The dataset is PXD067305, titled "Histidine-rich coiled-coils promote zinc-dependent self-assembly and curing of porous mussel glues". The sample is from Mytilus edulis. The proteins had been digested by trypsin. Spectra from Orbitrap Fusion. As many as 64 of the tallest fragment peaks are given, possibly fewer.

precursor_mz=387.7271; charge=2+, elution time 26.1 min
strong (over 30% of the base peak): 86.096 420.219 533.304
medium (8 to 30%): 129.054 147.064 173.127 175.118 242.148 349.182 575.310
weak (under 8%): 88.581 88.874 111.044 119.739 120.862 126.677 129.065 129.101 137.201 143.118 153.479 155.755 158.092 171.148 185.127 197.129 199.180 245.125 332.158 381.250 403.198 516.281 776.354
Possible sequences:
  AGIIASSR - 95%
PTMs: none
Chemical formula: C32H59N11O11
Theoretical neutral mass: 773.4396 Da
Precursor mass error: +0.1 ppm
Backbone bonds with an ion: 5 of 7
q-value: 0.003
Protein: EEF2 (MEDL_37156, A0A8S3SSX2)
Organism: Mytilus edulis
Neutral mass: 773.440 Da
Order not fixed by the main ion series: A1-G2
Matched peaks:
- Imm-L/I, 86.10
- b2, 129.07
- y1-NH3, 158.09
- y1, 175.12
- IA internal, 185.13
- b3, 242.15
- y2-NH3, 245.13
- y3-NH3, 332.16
- y3, 349.18
- y4-NH3, 403.20
- y4, 420.22
- y5-NH3, 516.28
- y5, 533.30